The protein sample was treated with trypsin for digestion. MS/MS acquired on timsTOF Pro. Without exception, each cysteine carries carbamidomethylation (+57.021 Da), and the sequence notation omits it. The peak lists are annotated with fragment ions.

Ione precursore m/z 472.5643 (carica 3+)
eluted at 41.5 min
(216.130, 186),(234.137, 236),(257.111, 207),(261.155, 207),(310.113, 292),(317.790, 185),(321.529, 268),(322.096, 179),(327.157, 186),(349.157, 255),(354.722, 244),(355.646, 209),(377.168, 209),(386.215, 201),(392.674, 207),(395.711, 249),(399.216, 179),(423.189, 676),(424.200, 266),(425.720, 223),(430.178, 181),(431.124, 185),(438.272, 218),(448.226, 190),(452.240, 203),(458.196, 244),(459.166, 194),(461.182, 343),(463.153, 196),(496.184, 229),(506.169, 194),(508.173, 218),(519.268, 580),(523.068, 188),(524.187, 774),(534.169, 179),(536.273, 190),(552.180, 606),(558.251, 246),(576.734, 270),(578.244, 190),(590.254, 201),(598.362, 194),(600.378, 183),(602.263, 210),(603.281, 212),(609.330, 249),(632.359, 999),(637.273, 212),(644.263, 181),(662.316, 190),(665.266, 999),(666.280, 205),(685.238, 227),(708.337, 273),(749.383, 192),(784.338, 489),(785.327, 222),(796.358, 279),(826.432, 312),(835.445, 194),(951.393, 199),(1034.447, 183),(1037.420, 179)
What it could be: no reliable match